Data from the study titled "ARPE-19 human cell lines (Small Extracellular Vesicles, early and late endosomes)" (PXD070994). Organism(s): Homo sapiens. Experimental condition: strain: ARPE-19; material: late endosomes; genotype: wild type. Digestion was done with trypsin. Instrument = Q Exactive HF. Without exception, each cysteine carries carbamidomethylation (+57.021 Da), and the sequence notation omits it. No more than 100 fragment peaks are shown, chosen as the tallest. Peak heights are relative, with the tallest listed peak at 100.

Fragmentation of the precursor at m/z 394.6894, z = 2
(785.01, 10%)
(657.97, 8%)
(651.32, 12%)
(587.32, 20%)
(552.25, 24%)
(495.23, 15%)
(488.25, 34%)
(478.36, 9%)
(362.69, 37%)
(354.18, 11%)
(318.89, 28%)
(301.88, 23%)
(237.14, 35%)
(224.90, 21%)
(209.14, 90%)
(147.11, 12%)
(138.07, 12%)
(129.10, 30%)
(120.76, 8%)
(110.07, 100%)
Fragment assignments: 147.11 is y1, 552.25 is y5, 651.32 is y6, 237.14 is b2, 495.23 is b5, 129.10 is y1-H2O, 488.25 is y5-CH4SO, 587.32 is y6-CH4SO, 209.14 is a2, 362.69 is precursor-CH4SO 2+, 110.07 is immonium H
Candidate sequences: {"HVGSNM(ox)K": "high, 99%"}
Modified residues: oxidation on M6
Chemical formula: C31H53N11O11S
Error: -0.5 ppm
Matched intensity: 76%
Cleavages seen: 4 of 6
Protein: Prolow-density lipoprotein receptor-related protein 1 (LRP1, Q07954)
Taxon: Homo sapiens
Neutral mass: 787.364 Da